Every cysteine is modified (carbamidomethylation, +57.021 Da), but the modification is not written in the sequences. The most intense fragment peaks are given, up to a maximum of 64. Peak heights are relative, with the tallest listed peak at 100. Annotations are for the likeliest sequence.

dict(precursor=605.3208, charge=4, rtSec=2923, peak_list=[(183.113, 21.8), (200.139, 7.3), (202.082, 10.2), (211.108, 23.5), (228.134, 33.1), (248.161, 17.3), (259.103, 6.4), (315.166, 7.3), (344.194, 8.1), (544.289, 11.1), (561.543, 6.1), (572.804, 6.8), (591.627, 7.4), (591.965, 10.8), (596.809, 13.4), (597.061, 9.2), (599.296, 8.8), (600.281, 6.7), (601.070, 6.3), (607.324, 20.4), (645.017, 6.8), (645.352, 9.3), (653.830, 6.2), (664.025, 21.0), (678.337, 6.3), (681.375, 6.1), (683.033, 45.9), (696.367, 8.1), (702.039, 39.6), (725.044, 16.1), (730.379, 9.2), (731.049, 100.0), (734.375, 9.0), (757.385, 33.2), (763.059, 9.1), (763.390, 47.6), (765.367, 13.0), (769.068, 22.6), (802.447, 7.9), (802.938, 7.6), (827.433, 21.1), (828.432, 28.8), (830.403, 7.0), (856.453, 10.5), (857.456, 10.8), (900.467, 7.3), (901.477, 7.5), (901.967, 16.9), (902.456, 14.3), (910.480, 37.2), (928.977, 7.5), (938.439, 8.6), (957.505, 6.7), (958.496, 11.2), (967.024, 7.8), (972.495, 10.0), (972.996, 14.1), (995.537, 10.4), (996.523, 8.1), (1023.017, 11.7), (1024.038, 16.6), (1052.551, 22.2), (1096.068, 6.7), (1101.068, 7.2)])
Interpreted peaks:
ion	m/z
y2	248.161
y13 2+	681.375
y15 2+	802.447
y17 2+	910.480
y17 3+	607.324
y18 2+	967.024
y18 3+	645.017
y19 2+	995.537
y19 3+	664.025
y20 2+	1024.038
y20 3+	683.033
y21 2+	1052.551
y21 3+	702.039
y22 2+	1096.068
y22 3+	731.049
y23 3+	769.068
b2	228.134
b3	315.166
y17-H2O 2+	901.477
y17-NH3 2+	901.967
b2-NH3	211.108
a2	200.139
p-NH3 4+	601.070
internal-NS	202.082
internal-NSG	259.103
y18 3+ isotope	645.352
Peptide call: LNSGGGLSEELGSARRSGEVTLTK, 90%
Modifications: none
Molecular formula: C99H172N32O38
Mass error: +1.3 ppm
Cleavages seen: 10 of 23
Species: Homo sapiens
Order not fixed by the main ion series: S8-E9, E10-L11, G12-L22, T23-K24

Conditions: The sample material stems from Homo sapiens. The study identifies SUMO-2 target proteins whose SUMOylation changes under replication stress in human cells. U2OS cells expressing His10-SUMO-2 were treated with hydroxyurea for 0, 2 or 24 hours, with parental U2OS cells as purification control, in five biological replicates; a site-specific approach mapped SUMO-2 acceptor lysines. Recorded for this sample: strain: U2OS; treatment: untreated; time: 0 h; extract: His10-SUMO-2 conjugate purification (denaturing). Digested with trypsin. The fragmentation method was HCD.